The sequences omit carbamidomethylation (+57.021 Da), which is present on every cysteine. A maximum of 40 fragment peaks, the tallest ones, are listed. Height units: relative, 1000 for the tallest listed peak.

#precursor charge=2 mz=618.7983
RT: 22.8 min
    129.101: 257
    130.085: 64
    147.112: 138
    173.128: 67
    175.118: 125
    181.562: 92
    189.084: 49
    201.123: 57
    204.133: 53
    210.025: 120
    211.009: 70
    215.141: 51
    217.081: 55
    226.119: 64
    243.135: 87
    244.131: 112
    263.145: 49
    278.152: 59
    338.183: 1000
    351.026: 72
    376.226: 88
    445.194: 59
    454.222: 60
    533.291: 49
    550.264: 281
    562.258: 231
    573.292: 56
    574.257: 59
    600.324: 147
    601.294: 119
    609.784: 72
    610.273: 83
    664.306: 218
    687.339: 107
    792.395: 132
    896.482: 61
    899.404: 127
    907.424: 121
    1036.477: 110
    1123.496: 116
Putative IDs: {"ISEDKNPDYR": "near certain"}
PTMs: none
Formula: C52H81N15O20
Precursor error: +3.1 ppm
Share of listed intensity explained: 65%
Bond coverage: 8 of 9
Protein match: Junction plakoglobin (JUP, P14923)
Residues: 652-661
Organism: Homo sapiens
Stretches of unproven order: P7-D8
What each peak is: y2 at 338.18 | y4 at 550.26 | y9 2+ at 562.26 | y5 at 664.31 | y6 at 792.40 | b8 at 899.40 | y1 at 175.12 | y7 at 907.42 | y9 at 1123.50 | internal DK at 244.13 | y8 at 1036.48 | b6 at 687.34 | p-NH3 2+ at 610.27 | p-H2O 2+ at 609.78 | a2 at 173.13 | y7 2+ at 454.22 | b4 at 445.19 | b2 at 201.12 | b5 at 573.29 | internal SE at 217.08

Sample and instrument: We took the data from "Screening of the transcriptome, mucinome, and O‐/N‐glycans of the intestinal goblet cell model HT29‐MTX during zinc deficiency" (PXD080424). Organism(s): Homo sapiens. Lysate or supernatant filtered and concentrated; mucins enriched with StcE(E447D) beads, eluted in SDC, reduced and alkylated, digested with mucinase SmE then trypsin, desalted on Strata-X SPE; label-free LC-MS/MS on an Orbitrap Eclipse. Digested with trypsin. The peptide ions were fragmented by HCD; the mass spectrometer was Orbitrap Eclipse.